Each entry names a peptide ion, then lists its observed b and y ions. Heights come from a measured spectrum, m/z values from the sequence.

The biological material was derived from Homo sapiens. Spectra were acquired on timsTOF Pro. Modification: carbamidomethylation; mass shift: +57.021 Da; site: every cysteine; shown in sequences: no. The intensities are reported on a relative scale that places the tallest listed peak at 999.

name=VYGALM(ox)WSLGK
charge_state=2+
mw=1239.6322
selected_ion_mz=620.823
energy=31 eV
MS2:
204.134, int 619 [y2];
263.139, int 632 [b2];
320.160, int 538 [b3];
391.198, int 379 [b4];
404.250, int 999 [y4];
590.330, int 411 [y5];
737.365, int 480 [y6];
837.396, int 190 [b7];
850.449, int 557 [y7];
921.486, int 765 [y8];
978.508, int 670 [y9];
1141.571, int 386 [y10]
$$$$

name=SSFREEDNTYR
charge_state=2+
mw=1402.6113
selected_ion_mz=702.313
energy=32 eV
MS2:
439.230, int 879 [y3];
478.241, int 999 [b4];
553.273, int 692 [y4];
797.342, int 794 [y6];
851.353, int 435 [b7];
926.385, int 589 [y7];
965.396, int 205 [b8];
1066.444, int 470 [b9]
$$$$

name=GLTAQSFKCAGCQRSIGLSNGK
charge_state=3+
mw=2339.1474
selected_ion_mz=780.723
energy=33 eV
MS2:
388.219, int 733 [y8++];
561.274, int 839 [b11++];
575.315, int 248 [y6];
610.314, int 999 [y11++];
638.825, int 739 [y12++];
833.452, int 698 [b8];
911.938, int 455 [b17++];
1085.528, int 485 [y20++];
1097.528, int 650 [b21++];
1121.541, int 390 [b11]
$$$$

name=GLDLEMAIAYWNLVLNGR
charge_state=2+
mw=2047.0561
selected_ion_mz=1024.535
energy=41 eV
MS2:
346.183, int 505 [y3];
459.267, int 584 [y4];
528.266, int 554 [b5];
558.336, int 265 [y5];
659.307, int 644 [b6];
671.420, int 728 [y6];
730.344, int 493 [b7];
785.463, int 253 [y7];
843.428, int 999 [b8];
914.465, int 385 [b9];
971.542, int 114 [y8];
1134.605, int 500 [y9];
1205.643, int 223 [y10]
$$$$

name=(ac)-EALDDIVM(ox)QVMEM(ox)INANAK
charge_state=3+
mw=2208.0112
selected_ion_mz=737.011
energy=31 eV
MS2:
243.098, int 374 [b2];
356.182, int 556 [b3];
706.323, int 399 [y12++];
906.435, int 251 [y8];
927.426, int 999 [y16++];
945.423, int 290 [b8];
983.968, int 290 [y17++];
1019.486, int 472 [y18++]
$$$$

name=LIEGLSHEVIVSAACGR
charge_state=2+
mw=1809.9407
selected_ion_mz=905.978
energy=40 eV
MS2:
392.171, int 990 [y3];
413.239, int 652 [b4];
463.208, int 617 [y4];
526.324, int 695 [b5];
534.245, int 530 [y5];
613.356, int 878 [b6];
621.277, int 643 [y6];
720.346, int 625 [y7];
750.414, int 539 [b7];
833.430, int 374 [y8];
879.457, int 452 [b8];
932.498, int 556 [y9];
1061.541, int 999 [y10];
1198.600, int 391 [y11]
$$$$

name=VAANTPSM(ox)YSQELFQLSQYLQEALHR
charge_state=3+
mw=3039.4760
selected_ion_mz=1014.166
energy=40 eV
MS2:
356.193, int 914 [b4];
457.241, int 888 [b5];
496.299, int 666 [y4];
816.928, int 999 [y13++];
1157.606, int 359 [y9];
1200.586, int 692 [y19++];
1435.693, int 461 [y24++]
$$$$

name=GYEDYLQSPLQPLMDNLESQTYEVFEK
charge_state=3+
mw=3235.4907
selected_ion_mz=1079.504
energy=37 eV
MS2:
423.224, int 552 [y3];
465.162, int 394 [b4];
522.292, int 138 [y4];
628.225, int 880 [b5];
630.293, int 401 [y10++];
741.309, int 999 [b6];
743.857, int 651 [y12++];
814.398, int 644 [y6];
869.368, int 513 [b7];
915.446, int 605 [y7];
956.400, int 756 [b8];
971.959, int 342 [y16++];
1035.988, int 434 [y17++];
1053.452, int 85 [b9];
1092.530, int 453 [y18++];
1141.057, int 408 [y19++];
1166.536, int 368 [b10];
1184.573, int 782 [y20++];
1248.602, int 467 [y21++];
1259.579, int 217 [y10];
1294.595, int 223 [b11];
1386.676, int 592 [y23++]
$$$$

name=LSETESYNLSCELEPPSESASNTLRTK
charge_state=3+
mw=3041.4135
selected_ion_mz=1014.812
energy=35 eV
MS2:
330.166, int 617 [b3];
553.794, int 342 [y10++];
597.310, int 778 [y11++];
645.836, int 999 [y12++];
1106.580, int 858 [y10];
1193.612, int 637 [y11]
$$$$

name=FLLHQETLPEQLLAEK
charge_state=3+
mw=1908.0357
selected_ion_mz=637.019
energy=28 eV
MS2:
276.155, int 399 [y2];
320.184, int 428 [b5++];
347.193, int 423 [y3];
435.229, int 408 [b7++];
460.277, int 307 [y4];
464.261, int 999 [y8++];
491.771, int 615 [b8++];
511.303, int 643 [b4];
520.803, int 658 [y9++];
540.298, int 577 [b9++];
573.361, int 437 [y5];
639.361, int 432 [b5];
701.419, int 341 [y6];
725.390, int 293 [b12++];
768.404, int 423 [b6];
768.407, int 187 [y13++];
830.462, int 490 [y7];
869.452, int 451 [b7];
927.515, int 783 [y8];
982.536, int 461 [b8];
1040.599, int 370 [y9];
1270.689, int 245 [y11]
$$$$

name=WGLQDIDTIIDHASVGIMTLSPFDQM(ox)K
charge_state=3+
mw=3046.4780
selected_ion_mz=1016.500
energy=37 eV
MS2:
357.192, int 920 [b3];
600.278, int 323 [b5];
607.283, int 999 [y10++];
783.383, int 813 [b14++];
828.389, int 725 [b7];
868.387, int 382 [y7];
981.471, int 284 [y8];
1034.014, int 823 [b19++];
1282.125, int 519 [y23++]
$$$$

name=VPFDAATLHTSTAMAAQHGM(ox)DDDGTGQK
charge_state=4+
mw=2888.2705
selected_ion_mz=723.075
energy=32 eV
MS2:
332.193, int 59 [y3];
459.224, int 541 [b4];
490.262, int 369 [y5];
527.272, int 500 [b10++];
588.733, int 541 [y11++];
601.298, int 571 [b6];
605.289, int 535 [y6];
656.830, int 470 [b13++];
702.346, int 375 [b7];
720.316, int 375 [y7];
723.799, int 767 [y14++];
789.320, int 975 [y15++];
815.430, int 999 [b8];
875.362, int 482 [y17++];
969.402, int 535 [y19++];
1039.400, int 708 [y10]
$$$$